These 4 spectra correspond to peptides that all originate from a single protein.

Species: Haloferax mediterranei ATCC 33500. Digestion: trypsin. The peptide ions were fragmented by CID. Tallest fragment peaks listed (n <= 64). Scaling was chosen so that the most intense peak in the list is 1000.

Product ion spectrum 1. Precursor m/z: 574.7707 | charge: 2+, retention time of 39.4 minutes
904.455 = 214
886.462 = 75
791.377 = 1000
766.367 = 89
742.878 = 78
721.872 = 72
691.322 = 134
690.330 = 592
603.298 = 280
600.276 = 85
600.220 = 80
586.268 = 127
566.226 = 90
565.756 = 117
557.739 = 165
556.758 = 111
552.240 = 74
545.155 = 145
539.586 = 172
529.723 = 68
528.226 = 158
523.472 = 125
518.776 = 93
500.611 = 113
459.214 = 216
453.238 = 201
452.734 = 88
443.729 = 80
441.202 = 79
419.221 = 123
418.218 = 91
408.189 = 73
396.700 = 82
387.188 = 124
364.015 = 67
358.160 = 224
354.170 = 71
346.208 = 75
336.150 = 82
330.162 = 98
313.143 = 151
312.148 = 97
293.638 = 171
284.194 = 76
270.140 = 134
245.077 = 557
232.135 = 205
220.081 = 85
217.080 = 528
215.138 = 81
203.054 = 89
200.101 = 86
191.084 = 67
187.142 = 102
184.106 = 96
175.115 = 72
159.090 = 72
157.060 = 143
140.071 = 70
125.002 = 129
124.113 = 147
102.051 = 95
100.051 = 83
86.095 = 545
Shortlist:
* DELTSGQWGR [confident]
Assignments: 791.38 is y(7)+; 690.33 is y(6)+; 245.08 is b(2)+; 86.10 is imm. L/I; 217.08 is a(2)+; 603.30 is y(5)+; 358.16 is b(3)+; 904.46 is y(8)+; 293.64 is y(5)-NH3++; 528.23 is b(5)-H2O+; 586.27 is y(5)-NH3+; 387.19 is y(7)-H2O++; 187.14 is internal LT-CO; 330.16 is a(3)+; 418.22 is y(3)+; 452.73 is y(8)++; 215.14 is internal LT; 443.73 is y(8)-H2O++; 159.09 is imm. W

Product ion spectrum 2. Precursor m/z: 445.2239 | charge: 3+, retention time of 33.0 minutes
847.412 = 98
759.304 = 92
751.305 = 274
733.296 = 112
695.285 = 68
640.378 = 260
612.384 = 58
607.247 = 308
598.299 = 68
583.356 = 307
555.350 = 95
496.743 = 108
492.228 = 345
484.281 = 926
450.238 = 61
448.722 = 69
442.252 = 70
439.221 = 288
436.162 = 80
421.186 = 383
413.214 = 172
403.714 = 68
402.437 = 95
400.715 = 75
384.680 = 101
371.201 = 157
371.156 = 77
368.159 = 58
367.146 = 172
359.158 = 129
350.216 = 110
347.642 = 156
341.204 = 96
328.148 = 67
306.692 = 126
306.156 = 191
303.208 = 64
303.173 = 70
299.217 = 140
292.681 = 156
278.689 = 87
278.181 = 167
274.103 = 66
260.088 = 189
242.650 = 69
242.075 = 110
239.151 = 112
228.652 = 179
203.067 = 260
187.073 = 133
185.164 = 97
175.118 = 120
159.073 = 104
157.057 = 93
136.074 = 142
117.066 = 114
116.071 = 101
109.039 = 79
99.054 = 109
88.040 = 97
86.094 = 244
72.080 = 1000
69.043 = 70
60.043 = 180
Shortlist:
* VRDLVGSDADMR [confident]
Assignments: 72.08 is imm. V; 484.28 is b(4)+; 421.19 is y(3)+; 492.23 is y(4)+; 607.25 is y(5)+; 583.36 is b(5)+; 439.22 is precursor-H2O+++; 751.31 is y(7)+; 203.07 is internal SD; 640.38 is b(6)+; 86.09 is imm. L/I; 306.16 is y(2)+; 260.09 is internal GSD; 60.04 is imm. S; 413.21 is b(8)-NH3++; 367.15 is y(7)-H2O++; 371.20 is b(3)+; 347.64 is y(6)++; 175.12 is y(1)+; 733.30 is y(7)-H2O+; 239.15 is b(2)-NH3+; 242.08 is internal GSD-H2O; 88.04 is imm. D; 448.72 is b(9)-NH3++; 242.65 is b(4)++; 274.10 is internal SDA; 612.38 is a(6)+

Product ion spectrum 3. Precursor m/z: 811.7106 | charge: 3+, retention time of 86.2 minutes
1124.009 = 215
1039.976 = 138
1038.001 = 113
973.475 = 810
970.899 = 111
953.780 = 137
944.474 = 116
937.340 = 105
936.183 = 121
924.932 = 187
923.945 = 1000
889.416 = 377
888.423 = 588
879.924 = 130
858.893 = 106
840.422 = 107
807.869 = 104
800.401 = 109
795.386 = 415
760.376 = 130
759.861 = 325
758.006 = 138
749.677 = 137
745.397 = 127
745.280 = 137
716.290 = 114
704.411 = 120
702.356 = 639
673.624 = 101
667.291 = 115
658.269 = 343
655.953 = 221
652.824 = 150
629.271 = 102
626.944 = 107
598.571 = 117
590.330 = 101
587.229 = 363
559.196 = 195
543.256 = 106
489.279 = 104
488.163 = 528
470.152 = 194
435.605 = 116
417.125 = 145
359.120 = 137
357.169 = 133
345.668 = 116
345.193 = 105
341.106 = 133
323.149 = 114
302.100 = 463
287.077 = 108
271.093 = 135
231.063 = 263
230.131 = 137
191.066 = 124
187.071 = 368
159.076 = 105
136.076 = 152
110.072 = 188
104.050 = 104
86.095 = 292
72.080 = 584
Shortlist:
* ADDGEVAWADVRDELTSGQWGR [confident]
Assignments: 923.95 is y(16)++; 973.48 is y(17)++; 702.36 is y(12)++; 888.42 is y(15)++; 72.08 is imm. V; 488.16 is b(5)+; 302.10 is b(3)+; 795.39 is y(14)++; 187.07 is b(2)+; 587.23 is b(6)+; 658.27 is b(7)+; 759.86 is y(13)++; 86.10 is imm. L/I; 231.06 is internal DD; 1124.01 is y(20)++; 470.15 is b(5)-H2O+; 652.82 is y(11)++; 417.13 is internal DDGE; 359.12 is b(4)+; 341.11 is b(4)-H2O+; 879.92 is y(15)-NH3++; 345.67 is y(6)++; 1038.00 is y(18)++; 159.08 is a(2)+

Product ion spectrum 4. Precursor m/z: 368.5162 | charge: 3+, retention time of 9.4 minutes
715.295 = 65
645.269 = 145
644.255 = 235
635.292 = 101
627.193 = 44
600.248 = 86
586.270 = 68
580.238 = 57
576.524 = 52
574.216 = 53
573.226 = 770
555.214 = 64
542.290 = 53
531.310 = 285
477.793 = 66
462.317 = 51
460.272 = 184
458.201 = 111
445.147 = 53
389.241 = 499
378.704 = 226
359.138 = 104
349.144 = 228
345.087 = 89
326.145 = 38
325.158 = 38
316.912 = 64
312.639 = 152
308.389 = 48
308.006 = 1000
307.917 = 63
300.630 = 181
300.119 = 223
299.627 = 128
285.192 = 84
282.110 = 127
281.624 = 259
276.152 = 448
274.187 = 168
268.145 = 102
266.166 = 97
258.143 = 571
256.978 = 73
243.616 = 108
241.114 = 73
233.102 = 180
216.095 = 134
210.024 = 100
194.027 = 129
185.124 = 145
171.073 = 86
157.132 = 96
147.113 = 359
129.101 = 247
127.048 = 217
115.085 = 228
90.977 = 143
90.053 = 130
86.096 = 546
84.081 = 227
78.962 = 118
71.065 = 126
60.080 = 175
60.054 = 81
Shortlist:
* ERGDDAALEK [confident]
Assignments: 573.23 is b(5)+; 258.14 is y(2)-H2O+; 86.10 is imm. L/I; 389.24 is y(3)+; 276.15 is y(2)+; 147.11 is y(1)+; 531.31 is y(5)+; 129.10 is y(1)-H2O+; 644.26 is b(6)+; 349.14 is b(7)-H2O++; 84.08 is imm. K-NH3; 460.27 is y(4)+; 458.20 is b(4)+; 268.15 is b(2)-H2O+; 715.30 is b(7)+; 555.21 is b(5)-H2O+; 326.15 is b(3)-NH3+; 325.16 is b(3)-H2O+

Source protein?
DUF106 domain-containing protein (HFX_2509, I3R7I1).

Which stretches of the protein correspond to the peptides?
VRDLVGSDADMR (8-19), ADDGEVAWADVRDELTSGQWGR (29-50), DELTSGQWGR (41-50), ERGDDAALEK (191-200).

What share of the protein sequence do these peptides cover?
Sequence coverage: 44/305 residues, 14%.